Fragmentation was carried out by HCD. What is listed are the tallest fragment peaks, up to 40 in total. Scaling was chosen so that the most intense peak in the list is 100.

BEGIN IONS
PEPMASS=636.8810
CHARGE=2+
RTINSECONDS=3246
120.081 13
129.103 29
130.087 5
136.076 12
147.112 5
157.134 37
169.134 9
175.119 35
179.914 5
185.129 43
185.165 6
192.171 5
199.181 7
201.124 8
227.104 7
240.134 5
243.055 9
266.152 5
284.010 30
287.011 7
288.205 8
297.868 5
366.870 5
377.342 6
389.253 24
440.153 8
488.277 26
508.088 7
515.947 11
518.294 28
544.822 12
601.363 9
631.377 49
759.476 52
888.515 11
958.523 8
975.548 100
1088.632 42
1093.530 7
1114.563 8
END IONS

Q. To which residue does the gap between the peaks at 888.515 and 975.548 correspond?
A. The spacing comes out at 87.033. That corresponds to serine (S), residue mass 87.032.

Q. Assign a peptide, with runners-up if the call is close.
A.
- ALISEKLETLR, almost certain

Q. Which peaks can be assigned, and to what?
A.
* 157.13 = a2
* 175.12 = y1
* 185.13 = b2
* 201.12 = int IS
* 288.21 = y2
* 389.25 = y3
* 488.28 = y8(2+)
* 518.29 = y4
* 544.82 = y9(2+)
* 601.36 = y10(2+)
* 631.38 = y5
* 759.48 = y6
* 888.52 = y7
* 958.52 = y8-NH3
* 975.55 = y8
* 1088.63 = y9

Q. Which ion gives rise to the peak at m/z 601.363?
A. m/z 601.363 is y10(2+): the last 10 residues (LISEKLETLR), charge 2+.

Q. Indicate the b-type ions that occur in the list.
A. b2.